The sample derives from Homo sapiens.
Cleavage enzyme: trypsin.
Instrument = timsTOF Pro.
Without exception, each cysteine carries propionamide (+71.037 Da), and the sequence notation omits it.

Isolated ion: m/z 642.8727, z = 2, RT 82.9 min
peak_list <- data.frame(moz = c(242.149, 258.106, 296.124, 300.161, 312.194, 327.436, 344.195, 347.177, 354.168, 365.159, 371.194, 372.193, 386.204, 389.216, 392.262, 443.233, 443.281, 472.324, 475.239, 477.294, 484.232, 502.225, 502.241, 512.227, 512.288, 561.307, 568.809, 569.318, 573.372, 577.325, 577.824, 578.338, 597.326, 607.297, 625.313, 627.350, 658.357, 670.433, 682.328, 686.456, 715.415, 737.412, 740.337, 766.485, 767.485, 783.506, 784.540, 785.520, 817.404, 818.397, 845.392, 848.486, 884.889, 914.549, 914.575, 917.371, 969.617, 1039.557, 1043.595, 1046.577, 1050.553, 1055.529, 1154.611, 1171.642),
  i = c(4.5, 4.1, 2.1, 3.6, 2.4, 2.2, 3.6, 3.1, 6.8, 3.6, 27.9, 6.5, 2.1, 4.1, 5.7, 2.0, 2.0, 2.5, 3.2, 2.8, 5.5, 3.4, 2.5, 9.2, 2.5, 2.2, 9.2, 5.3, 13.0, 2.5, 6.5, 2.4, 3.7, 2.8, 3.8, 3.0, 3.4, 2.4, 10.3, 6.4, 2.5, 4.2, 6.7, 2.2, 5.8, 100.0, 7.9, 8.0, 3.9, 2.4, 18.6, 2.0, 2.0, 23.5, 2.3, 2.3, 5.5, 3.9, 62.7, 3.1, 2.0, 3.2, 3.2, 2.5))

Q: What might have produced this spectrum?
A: LQEMPLTALLR - 99%

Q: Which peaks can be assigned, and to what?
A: 242.149 [b2]; 258.106 [internal-QE]; 312.194 [internal-PLT]; 354.168 [b3-NH3]; 371.194 [b3]; 392.262 [y7^2]; 443.233 [internal-MPLT]; 472.324 [y4]; 484.232 [b4-H2O]; 502.225 [b4]; 573.372 [y5]; 577.325 [y10-H2O^2]; 577.824 [y10-NH3^2]; 686.456 [y6]; 766.485 [y7-NH3]; 783.506 [y7]; 914.549 [y8]; 1043.595 [y9]; 1154.611 [y10-NH3]; 1171.642 [y10]

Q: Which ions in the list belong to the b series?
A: b2, b3 and b4.